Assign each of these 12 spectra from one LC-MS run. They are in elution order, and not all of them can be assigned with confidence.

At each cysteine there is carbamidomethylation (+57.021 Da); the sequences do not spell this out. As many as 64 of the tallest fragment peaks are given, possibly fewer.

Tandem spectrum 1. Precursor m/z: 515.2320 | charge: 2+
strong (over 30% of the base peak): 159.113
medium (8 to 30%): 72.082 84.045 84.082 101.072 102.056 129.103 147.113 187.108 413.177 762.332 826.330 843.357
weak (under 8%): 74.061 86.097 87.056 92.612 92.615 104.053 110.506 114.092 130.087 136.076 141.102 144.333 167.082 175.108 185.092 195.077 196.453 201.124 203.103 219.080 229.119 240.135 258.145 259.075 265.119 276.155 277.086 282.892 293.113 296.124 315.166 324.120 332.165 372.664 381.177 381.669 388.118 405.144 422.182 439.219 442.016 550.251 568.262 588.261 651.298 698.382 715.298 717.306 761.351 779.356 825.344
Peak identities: y1 (147.113); y2 (276.155); y3 (439.219); y4 (568.262); y5 (715.298); y6 (843.357); y6 2+ (422.182); b2 (187.108); b3 (315.166); y1-H2O (129.103); y1-NH3 (130.087); y2-H2O (258.145); y4-H2O (550.251); y5-CH4SO (651.298); y6-CH4SO (779.356); y6-H2O (825.344); y6-NH3 (826.330); y6-H2O 2+ (413.177); a2 (159.113); internal-M[Oxidation]E-H2O (259.075); internal-EY-CO (265.119); internal-M[Oxidation]E (277.086); internal-EY (293.113); internal-QM[Oxidation]E (405.144); immonium V (72.082); immonium E-H2O (84.045); immonium K-NH3 (84.082); immonium Q (101.072); immonium E (102.056); immonium M (104.053); immonium Y (136.076)
Sequence: SVQM[Oxidation]EYEK, high
Molecular formula: C43H68N10O17S
Share of listed intensity explained: 77%
Cleavages seen: 6 of 7
Protein match: Envoplakin-like (LOC115575925, A0A671U1Y1)
Location: 244-251

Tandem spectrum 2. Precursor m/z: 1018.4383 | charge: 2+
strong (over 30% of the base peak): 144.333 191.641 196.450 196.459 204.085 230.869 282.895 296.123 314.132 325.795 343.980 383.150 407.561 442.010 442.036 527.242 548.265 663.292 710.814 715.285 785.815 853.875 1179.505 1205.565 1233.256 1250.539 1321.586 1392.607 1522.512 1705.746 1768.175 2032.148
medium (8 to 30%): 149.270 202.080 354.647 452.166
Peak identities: y5 (548.265); y6 (663.292); y11 (1179.505); y12 (1250.539); y13 (1321.586); y14 (1392.607); y17 (1705.746); b2 (202.080); b7 (715.285); internal-PDT-H2O (296.123); internal-PDT (314.132); internal-PDTAAA (527.242)
Sequence: SNEPDTAAASSNDLDGESQK, fairly high
Molecular formula: C79H126N24O39
Share of listed intensity explained: 37%
Cleavages seen: 8 of 19
Protein match: Si:ch73-212j7.3 (A0A671TUE4)
Location: 802-821

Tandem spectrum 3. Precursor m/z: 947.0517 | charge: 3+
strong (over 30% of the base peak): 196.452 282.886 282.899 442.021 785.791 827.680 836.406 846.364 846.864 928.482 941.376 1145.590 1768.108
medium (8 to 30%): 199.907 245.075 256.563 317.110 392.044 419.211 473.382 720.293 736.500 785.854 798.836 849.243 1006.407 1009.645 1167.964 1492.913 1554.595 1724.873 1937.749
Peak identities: y7 (836.406); y12 2+ (720.293); y13 (1554.595); b2 (245.075); prec-NH3 3+ (941.376)
Sequence: EDDPEDKDEIVDEEDDDESTRTDK, low

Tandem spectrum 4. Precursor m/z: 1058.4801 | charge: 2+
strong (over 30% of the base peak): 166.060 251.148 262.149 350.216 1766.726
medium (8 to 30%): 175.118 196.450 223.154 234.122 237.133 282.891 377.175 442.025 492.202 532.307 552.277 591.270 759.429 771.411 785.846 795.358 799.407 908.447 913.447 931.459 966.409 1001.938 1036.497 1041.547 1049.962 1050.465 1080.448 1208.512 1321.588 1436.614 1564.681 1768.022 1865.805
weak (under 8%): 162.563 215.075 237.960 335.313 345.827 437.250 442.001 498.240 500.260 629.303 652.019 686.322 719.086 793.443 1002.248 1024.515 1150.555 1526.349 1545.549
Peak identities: y1 (175.118); y2 (262.149); y3 (377.175); y4 (492.202); y5 (591.270); y9 (966.409); y10 (1080.448); y11 (1208.512); y12 (1321.588); y13 (1436.614); y14 (1564.681); y16 (1766.726); y17 (1865.805); y18 2+ (1001.938); b2 (251.148); b3 (350.216); b4 (437.250); b5 (552.277); b7 (795.358); b8 (908.447); b9 (1036.497); b10 (1150.555); a2 (223.154); prec-NH3 2+ (1049.962); internal-HV (237.133); prec-NH3 2+ isotope (1050.465)
Sequence: IHVSDQDLQNSNSSVDDSR, high
Molecular formula: C83H134N28O37
Share of listed intensity explained: 63%
Cleavages seen: 15 of 18
Protein match: E1 ubiquitin-activating enzyme (uba1, A0A671UQN0)
Location: 840-858

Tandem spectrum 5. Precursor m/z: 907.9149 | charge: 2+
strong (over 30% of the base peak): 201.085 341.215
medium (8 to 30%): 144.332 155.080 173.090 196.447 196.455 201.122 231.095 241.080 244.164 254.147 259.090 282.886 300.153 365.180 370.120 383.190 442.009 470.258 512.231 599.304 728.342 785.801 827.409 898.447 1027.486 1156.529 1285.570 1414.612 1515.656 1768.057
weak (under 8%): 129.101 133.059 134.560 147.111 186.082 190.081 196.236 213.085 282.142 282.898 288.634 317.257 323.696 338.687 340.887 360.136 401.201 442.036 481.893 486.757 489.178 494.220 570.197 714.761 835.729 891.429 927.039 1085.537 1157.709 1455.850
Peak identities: y1 (147.111); y2 (244.164); y3 (341.215); y4 (470.258); y5 (599.304); y6 (728.342); y7 (827.409); y8 (898.447); y9 (1027.486); y10 (1156.529); y11 (1285.570); y12 (1414.612); y13 (1515.656); b2 (201.085); b3 (300.153); b4 (401.201); y1-H2O (129.101); b3-H2O (282.142); b4-H2O (383.190); b5-H2O (512.231); a2 (173.090); internal-VT (201.122); internal-TE-H2O (213.085); internal-TE (231.095); internal-EE-H2O (241.080); internal-EE (259.090); internal-TEE (360.136); internal-TEEE (489.178)
Sequence: EAVTEEEEAVEEEPPK, high
Molecular formula: C76H119N17O34
Share of listed intensity explained: 64%
Cleavages seen: 14 of 15
Protein match: Nucleolar protein 58 (NOP58, A0A671Z2K8)
Location: 475-490

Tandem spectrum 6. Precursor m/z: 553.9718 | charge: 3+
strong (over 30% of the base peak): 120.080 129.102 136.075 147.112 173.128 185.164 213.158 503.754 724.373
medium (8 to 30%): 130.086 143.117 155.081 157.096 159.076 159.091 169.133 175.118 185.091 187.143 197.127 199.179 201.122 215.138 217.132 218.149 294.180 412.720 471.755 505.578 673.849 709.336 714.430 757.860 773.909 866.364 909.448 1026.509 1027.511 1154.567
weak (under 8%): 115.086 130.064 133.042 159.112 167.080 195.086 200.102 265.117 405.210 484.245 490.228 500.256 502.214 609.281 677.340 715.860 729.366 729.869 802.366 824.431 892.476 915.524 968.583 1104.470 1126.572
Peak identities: y1 (147.112); y2 (294.180); y12 2+ (673.849); y13 2+ (724.373); y14 2+ (773.909); b2 (213.158); y1-H2O (129.102); y1-NH3 (130.086); y3-NH3 (405.210); y13-NH3 2+ (715.860); a2 (185.164); internal-TG (159.076); internal-PV-CO (169.133); internal-VT-CO (173.128); internal-PV (197.127); internal-AQ (200.102); internal-VT (201.122); immonium F (120.080)
Sequence: LVTGANRPVQMAQFK, fairly high
Molecular formula: C73H122N22O20S
Share of listed intensity explained: 55%
Cleavages seen: 5 of 14
Protein match: Mitochondrial calcium uptake 2 (MICU2, A0A671WPM2)
Location: 323-337

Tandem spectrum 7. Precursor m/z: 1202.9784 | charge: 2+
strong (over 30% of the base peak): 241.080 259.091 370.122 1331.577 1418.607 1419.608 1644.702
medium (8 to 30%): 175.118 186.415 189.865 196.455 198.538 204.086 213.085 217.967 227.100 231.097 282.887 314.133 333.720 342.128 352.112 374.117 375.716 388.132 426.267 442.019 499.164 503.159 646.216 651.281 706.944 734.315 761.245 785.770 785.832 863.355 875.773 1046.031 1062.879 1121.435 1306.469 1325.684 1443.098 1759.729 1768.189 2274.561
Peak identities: y6 (734.315); y7 (863.355); y9 (1121.435); y11 (1331.577); y12 (1418.607); y14 (1644.702); y15 (1759.729); b2 (259.091); b3 (388.132); b5 (646.216); b6 (761.245); b2-H2O (241.080); b3-H2O (370.122); b4-H2O (499.164); a2 (231.097); internal-DP (213.085); internal-PE (227.100); internal-PES (314.133); internal-EDP (342.128); internal-EED (374.117); internal-EEED (503.159); y12 isotope (1419.608)
Sequence: EEEEEDPESPLEEEEEEAEK, fairly high
Molecular formula: C97H145N21O50
Share of listed intensity explained: 66%
Cleavages seen: 9 of 19
Protein match: Nuclear casein kinase and cyclin-dependent kinase substrate 1a (NUCKS1, A0A671VQ58)
Location: 246-265

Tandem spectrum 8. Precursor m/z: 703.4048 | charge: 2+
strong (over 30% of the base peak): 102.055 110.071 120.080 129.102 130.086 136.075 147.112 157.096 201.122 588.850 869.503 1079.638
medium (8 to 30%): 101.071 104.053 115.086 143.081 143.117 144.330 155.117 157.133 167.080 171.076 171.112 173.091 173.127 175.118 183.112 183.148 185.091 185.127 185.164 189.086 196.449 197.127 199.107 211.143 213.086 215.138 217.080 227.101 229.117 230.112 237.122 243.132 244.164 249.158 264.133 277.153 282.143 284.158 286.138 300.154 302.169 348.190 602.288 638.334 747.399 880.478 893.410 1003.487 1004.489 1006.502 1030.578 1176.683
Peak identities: y1 (147.112); y8 (869.503); y10 (1079.638); y11 (1176.683); y11 2+ (588.850); b2 (143.081); b3 (230.112); y1-H2O (129.102); y1-NH3 (130.086); a2 (115.086); internal-SPP-H2O (264.133); internal-SPP (282.143)
Sequence: AASPPLPDNILAVK, fairly high
Molecular formula: C64H108N16O19
Share of listed intensity explained: 31%
Cleavages seen: 5 of 13
Protein match: Zinc-binding protein A33-like (LOC115583968, A0A671XVR5)
Location: 388-401

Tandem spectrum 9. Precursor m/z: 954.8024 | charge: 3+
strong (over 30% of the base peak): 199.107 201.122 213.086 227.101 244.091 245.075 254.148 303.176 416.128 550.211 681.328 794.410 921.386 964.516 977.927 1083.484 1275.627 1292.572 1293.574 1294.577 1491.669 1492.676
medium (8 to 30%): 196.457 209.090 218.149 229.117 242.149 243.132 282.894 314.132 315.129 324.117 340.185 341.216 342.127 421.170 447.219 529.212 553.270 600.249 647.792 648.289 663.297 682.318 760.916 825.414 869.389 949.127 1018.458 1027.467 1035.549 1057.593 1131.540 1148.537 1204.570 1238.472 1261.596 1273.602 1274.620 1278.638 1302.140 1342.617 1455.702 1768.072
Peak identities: y4 (553.270); y5 (681.328); y6 (794.410); y8 (964.516); y9 (1035.549); y11 (1278.638); y22 2+ (1274.620); b2 (244.091); b3 (315.129); b12 (1342.617); b13 (1455.702); b12-NH3 2+ (663.297); prec-NH3 3+ (949.127); internal-AGL (242.149)
Sequence: NEASLQLERDDALEENAGLLQNYTR, fairly high
Molecular formula: C119H192N36O46
Share of listed intensity explained: 23%
Cleavages seen: 10 of 24
Protein match: Thyroid hormone receptor interactor 11 (TRIP11, A0A671X5V3)
Location: 335-359

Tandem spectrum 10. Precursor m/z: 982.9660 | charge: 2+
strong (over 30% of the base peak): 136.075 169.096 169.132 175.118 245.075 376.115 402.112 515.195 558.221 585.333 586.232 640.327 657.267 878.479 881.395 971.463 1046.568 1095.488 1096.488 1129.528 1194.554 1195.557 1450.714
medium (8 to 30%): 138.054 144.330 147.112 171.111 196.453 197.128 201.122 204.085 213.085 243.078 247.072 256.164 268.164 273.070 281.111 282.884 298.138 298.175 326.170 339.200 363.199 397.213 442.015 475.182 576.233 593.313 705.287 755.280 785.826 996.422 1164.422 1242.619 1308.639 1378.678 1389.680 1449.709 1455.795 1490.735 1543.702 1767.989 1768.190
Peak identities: y1 (175.118); y5 (593.313); y9 (971.463); y11 (1129.528); y12 (1242.619); y13 (1389.680); y14 (1490.735); b3 (376.115); b4 (475.182); b5 (576.233); b2-H2O (243.078); b5-H2O (558.221); b6-H2O (705.287); immonium Y (136.075)
Sequence: [Acetyl]-SMDVTFLGTGSAYPSPHR, fairly high
Molecular formula: C86H129N23O28S
Share of listed intensity explained: 21%
Cleavages seen: 8 of 17
Protein match: ElaC ribonuclease Z 1 (ELAC1, A0A671UD49)
Location: 2-19

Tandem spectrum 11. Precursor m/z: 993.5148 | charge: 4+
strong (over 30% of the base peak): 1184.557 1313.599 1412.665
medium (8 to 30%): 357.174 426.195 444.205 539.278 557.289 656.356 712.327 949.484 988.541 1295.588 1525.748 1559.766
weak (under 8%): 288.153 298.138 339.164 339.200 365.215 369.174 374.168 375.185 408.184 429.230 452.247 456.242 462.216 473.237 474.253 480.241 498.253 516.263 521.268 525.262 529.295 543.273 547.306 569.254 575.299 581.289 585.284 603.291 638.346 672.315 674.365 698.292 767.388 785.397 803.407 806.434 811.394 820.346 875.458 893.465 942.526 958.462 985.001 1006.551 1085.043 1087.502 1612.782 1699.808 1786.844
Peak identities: y13 (1559.766); y16 2+ (949.484); y17 2+ (985.001); y19 2+ (1085.043); b7 (806.434); b8 (893.465); b9 (1006.551); b8-H2O (875.458); b9-H2O (988.541)
Sequence: IVHLDDLSIPAEAAEEVAEAPQLPEETEVLTEEQKK, low

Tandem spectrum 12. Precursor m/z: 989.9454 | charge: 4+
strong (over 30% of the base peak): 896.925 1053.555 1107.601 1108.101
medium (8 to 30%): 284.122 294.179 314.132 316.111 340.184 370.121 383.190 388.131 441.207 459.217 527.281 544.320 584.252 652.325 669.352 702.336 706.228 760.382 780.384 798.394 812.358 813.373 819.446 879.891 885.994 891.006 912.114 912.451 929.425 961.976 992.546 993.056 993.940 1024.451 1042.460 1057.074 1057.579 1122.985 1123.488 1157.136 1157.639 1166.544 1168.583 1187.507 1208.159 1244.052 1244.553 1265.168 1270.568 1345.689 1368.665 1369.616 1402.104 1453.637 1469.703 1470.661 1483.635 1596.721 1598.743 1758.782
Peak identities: y2 (294.179); y4 (544.320); y6 (819.446); y8 (1053.555); y8 2+ (527.281); y9 (1168.583); y12 (1469.703); y13 (1598.743); y14 (1758.782); y14 2+ (879.891); y15 2+ (929.425); y16 2+ (993.940); y18 2+ (1122.985); y19 2+ (1187.507); y20 2+ (1244.052); b5 (459.217); b7 (669.352); b8 (798.394); b10 (1042.460); b12 (1270.568); b5-H2O (441.207); b7-NH3 (652.325); b8-H2O (780.384); b10-H2O (1024.451); internal-DAE (316.111); internal-PLE (340.184); internal-EEE-H2O (370.121); internal-EEE (388.131); internal-PLEED (584.252); internal-PHFQHL (760.382); y18 2+ isotope (1123.488); y20 2+ isotope (1244.553)
Sequence: QAATSPLEEDIDAEIEEEEVCESDVDPHFQHLFK, high
Molecular formula: C170H254N42O65S
Share of listed intensity explained: 49%
Cleavages seen: 18 of 33
Protein match: calpain-2 (LOC115597148, A0A671YQ70)
Location: 503-536

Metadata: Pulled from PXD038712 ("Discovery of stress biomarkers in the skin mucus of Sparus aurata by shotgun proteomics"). Sample: Sparus aurata. Gilthead seabream were exposed to mild and more intense levels of different stressors (overcrowding, repeated net-handling, hypoxia) in triplicate tanks, with four fish per tank sampled. Skin mucus proteomes were profiled by shotgun proteomics to find minimally invasive stress biomarkers and stress-related pathway changes. Sample details: material: skin mucus; treatment: repeated net-handling. Protease for the digest: trypsin. The peptides were measured on Q Exactive.